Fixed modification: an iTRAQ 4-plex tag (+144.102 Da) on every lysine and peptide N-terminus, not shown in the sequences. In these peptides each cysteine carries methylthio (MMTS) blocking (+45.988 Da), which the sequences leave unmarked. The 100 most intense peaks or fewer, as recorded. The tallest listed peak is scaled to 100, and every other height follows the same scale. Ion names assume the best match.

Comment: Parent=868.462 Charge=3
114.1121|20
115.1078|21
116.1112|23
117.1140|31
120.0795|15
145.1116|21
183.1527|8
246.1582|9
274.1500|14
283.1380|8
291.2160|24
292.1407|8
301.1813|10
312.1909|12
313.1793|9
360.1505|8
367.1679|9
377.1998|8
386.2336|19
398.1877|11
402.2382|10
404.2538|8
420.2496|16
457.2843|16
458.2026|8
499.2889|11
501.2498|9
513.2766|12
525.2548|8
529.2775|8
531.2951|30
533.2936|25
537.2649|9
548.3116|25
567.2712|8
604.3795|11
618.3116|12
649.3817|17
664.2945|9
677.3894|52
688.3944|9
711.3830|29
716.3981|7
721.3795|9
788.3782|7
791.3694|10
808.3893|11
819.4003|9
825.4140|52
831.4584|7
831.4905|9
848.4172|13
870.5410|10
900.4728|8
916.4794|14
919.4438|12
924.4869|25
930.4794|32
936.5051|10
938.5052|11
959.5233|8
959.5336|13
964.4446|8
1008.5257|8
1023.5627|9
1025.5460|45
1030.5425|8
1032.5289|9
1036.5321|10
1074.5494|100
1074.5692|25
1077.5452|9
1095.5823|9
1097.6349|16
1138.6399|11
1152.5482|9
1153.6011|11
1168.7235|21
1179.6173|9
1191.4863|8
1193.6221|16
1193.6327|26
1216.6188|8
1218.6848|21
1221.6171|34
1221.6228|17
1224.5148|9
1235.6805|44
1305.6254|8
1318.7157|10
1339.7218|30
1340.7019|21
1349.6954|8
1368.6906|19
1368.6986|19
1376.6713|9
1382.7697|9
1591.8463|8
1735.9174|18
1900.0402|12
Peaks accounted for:
y1: 291.22
y2: 420.25
y3: 548.31
y4: 711.38
y5: 825.41
y6: 924.49
y7: 1025.55
y7^2+: 513.28
y8: 1138.64
y9: 1235.68
y10: 1382.77
b1: 274.15
b3: 677.39
b5: 831.46
b6: 959.52
b7: 1074.55
b8: 1221.62
b9: 1368.69
y3-NH3: 531.30
y5-NH3: 808.39
y7-NH3: 1008.53
a1: 246.16
a2: 377.20
a3: 649.38
a8: 1193.62
int(PGQ): 283.14
int(PLT): 312.19
imm. F: 120.08
reporter ion: 114.11
reporter ion: 115.11
reporter ion: 116.11
reporter ion: 117.11
Likeliest peptide: EMKPGQDFFPLTVNYQEK, 99%
Monoisotopic mass: 2602.3467 Da
Explained intensity: 48%
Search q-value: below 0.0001
Protein's organism: Acidithiobacillus ferrooxidans
Order not fixed by the main ion series: M2-K3, P4-G5

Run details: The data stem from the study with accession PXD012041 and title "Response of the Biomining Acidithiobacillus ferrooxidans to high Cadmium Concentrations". The sample originates from Acidithiobacillus ferrooxidans ATCC 53993. Sample details: strain: ATCC 53993; material: cells; itraq mix: control (114), adapted to 100 mM CdSO4 (115), 60 min shock in 75 mM CdSO4 (116). The proteins were cleaved with trypsin. Acquired on TripleTOF 5600.